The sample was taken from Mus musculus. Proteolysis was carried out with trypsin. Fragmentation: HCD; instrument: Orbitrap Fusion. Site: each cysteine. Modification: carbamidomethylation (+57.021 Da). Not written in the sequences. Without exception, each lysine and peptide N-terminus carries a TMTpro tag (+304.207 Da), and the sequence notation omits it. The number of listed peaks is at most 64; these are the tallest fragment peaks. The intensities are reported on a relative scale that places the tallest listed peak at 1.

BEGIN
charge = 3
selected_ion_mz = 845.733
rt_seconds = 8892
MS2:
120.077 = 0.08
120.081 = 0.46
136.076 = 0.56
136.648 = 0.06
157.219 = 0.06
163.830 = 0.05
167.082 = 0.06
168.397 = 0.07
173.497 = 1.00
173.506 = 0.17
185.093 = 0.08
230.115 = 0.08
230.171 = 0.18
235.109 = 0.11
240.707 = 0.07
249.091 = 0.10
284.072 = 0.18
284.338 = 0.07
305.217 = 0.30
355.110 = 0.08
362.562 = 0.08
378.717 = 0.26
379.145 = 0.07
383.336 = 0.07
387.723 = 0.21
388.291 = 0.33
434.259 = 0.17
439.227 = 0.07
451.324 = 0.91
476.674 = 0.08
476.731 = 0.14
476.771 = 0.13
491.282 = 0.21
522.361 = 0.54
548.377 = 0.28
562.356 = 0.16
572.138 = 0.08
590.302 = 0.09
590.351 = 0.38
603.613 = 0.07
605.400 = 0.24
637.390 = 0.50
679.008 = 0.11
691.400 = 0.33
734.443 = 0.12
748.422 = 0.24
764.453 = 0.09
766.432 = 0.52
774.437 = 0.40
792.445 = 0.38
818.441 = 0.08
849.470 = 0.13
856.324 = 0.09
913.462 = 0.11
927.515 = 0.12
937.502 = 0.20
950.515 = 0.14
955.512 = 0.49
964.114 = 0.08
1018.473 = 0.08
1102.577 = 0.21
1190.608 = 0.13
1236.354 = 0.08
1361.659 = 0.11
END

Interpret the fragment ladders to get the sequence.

The precursor ion (m/z 845.733, charge 3+) has a neutral mass of 2534.177 Da.

Beginning at water plus a proton (19.018), read the y ions from the C-terminus:
y1 451.324: +432.306 = K(+304.21)
y2 522.361: +71.037 = A
y3 637.390: +115.029 = D
y4 766.432: +129.042 = E
y5 913.462: +147.030 = M(+15.99)
Taking the last y ion from MH+ leaves 1621.72 = a stretch that the mass alone does not identify

The b series is read from the N-terminus and starts from a proton (1.007):
b1 434.259: +433.252 = E with the terminal +304.21
b2 491.282: +57.023 = G
b3 590.351: +99.069 = V
b4 691.400: +101.049 = T
b5 792.445: +101.045 = T
b6 955.512: +163.067 = Y
b7 1102.577: +147.065 = F
b(n) 1361.659: +259.082 = a gap that fits C(+57.02) + V, or M + Q (order open)

The complement of y 913.462 lies 261.07 from b 1361.659: a gap that fits C(+57.02) + T, or M(+15.99) + N (order open)

What the steps support is EGVTTYF{259.082}{261.07}M[+15.9949]EDAK; they leave the rest open.

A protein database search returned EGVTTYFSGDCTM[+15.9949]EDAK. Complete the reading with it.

- SGD: calculated 259.080, observed 259.082
- C[+57.0215]T: calculated 261.078, observed 261.07
The whole peptide comes to 2534.180 Da, against 2534.177 measured.

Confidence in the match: 99%
Marked peaks: y1 451.324, y2 522.361, y3 637.390, y4 766.432, y5 913.462, b1 434.259, b2 491.282, b3 590.351, b4 691.400, b5 792.445, b6 955.512, b7 1102.577, b10 1361.659, y4-H2O 748.422, y5-CH4SO 849.470, y6-CH4SO 950.515, b5-H2O 774.437, b6-H2O 937.502, a3 562.356, a5 764.453, a6 927.515, internal-FS 235.109, internal-TM[+15.9949] 249.091, immonium F 120.081, immonium Y 136.076, cleaved tag 305.217